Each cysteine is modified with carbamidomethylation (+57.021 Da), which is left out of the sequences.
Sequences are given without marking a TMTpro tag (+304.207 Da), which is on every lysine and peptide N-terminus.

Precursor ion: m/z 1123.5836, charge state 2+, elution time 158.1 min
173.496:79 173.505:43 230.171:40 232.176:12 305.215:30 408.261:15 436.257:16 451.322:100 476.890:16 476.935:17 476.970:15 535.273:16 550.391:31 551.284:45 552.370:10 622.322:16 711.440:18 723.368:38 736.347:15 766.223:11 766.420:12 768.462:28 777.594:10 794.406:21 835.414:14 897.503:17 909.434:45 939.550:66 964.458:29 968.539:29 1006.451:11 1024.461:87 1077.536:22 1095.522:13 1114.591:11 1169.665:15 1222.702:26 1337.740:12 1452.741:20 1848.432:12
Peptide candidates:
1) MDATAN(deam)DVPSPYEVK, 99%
Modifications: deamidation on N6
Molecular formula: C86[13C]14H158N18[15N]4O33S
Monoisotopic mass: 2245.1433 Da
Intensity explained: 52%
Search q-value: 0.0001
Organism: Mus musculus
Residues whose order the peaks leave open: V8-S10, P11-E13
Interpreted peaks: 305.215 = intact tag | 408.261 = a1 | 436.257 = b1 | 451.322 = y1 | 550.391 = y2 | 551.284 = b2 | 622.322 = b3 | 723.368 = b4 | 794.406 = b5 | 909.434 = b6 | 939.550 = y5 | 1006.451 = b7-H2O | 1024.461 = b7 | 1222.702 = y8 | 1337.740 = y9

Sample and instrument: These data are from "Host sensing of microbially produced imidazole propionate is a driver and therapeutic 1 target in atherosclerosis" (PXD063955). The sample under study is from Mus musculus. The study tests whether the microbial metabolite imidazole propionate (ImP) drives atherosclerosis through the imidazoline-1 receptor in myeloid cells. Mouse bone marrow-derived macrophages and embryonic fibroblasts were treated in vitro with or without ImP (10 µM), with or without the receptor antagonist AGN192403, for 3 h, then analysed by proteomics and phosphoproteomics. Peptides were generated by digestion with trypsin. Spectra were acquired by HCD fragmentation; the instrument was Orbitrap Fusion.